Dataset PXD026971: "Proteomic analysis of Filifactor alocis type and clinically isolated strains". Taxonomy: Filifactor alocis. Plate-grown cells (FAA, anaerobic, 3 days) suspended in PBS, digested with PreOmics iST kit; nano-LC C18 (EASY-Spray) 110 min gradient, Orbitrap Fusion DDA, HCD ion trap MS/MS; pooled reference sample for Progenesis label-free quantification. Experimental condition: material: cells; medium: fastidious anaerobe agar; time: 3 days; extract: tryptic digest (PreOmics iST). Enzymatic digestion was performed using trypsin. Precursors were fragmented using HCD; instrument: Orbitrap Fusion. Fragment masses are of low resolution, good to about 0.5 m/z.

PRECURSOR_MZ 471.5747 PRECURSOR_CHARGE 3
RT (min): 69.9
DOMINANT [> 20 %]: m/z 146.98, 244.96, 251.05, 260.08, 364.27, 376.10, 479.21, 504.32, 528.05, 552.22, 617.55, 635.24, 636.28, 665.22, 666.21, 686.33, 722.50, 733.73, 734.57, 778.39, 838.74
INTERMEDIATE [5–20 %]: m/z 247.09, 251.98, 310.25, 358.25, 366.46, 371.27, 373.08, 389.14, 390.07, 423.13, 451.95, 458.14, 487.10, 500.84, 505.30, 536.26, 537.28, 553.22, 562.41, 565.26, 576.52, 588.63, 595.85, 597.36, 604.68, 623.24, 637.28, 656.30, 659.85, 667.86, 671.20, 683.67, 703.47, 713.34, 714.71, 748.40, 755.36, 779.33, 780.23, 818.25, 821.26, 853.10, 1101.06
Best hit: LHIDGELMDELK, very strong
Mods: none | Molecular formula: C61H101N15O21S | Monoisotopic mass: 1411.7017 Da | Precursor mass error: +0.4 ppm | Bonds covered: 10 of 11 | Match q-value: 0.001 | Taxon: Filifactor alocis | Measured neutral mass: 1411.702 Da | Residues the ladder does not order: L1-H2
What each peak is: y1 (146.98), b2 (251.05), y2 (260.08), b3 (364.27), y3 (389.14), b4 (479.21), y4 (504.32), y4+i (505.30), b5 (536.26), y5 (635.24), y5+i (636.28), b6 (665.22), b6+i (666.21), y6 (748.40), b7 (778.39), b7+i (779.33)